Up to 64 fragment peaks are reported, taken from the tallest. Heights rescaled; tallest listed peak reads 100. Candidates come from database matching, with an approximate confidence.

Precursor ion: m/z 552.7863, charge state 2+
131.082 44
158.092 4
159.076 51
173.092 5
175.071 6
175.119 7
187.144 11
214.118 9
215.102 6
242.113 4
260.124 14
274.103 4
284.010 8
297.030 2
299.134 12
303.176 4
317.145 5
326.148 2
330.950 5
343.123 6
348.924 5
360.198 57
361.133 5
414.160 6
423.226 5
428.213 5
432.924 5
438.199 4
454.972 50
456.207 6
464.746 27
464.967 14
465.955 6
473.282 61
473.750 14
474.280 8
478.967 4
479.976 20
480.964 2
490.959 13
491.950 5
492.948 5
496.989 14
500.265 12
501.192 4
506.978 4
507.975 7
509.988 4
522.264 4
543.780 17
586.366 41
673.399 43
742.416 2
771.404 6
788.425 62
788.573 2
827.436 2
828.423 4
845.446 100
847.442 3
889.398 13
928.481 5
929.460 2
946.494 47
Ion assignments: y(8) 845.45; y(7) 788.43; y(4) 473.28; y(3) 360.20; b(2) 159.08; y(9) 946.49; a(2) 131.08; y(6) 673.40; y(5) 586.37; y(9)-H2O^2+ 464.75; precursor-H2O^2+ 543.78; y(9)^2+ 473.75; b(3) 260.12; y(10)-H2O^2+ 500.27; b(4)-H2O 299.13; y(1) 175.12; b(5)-H2O 414.16; y(7)-NH3 771.40; AT internal 173.09; TGN[+0.9840]S internal 361.13; y(9)-H2O 928.48; b(4) 317.15; y(8)^2+ 423.23; y(2) 303.18; y(8)-NH3 828.42; b(3)-H2O 242.11; b(6)-H2O 501.19; y(1)-NH3 158.09; TGN[+0.9840] internal 274.10; y(8)-H2O 827.44; y(9)-NH3 929.46
First choice: SATGN[+0.9840]SILGQR (99%)
Formula: C44H77N15O18
Theoretical neutral mass: 1103.5571 Da
Precursor mass error: +0.9 ppm
Share of listed intensity explained: 72%
Bond coverage: 9 of 10
Order not shown by the fragments: S1-A2

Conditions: The sample was sourced from Homo sapiens. Protein cleavage by trypsin. Fragmentation was done with HCD.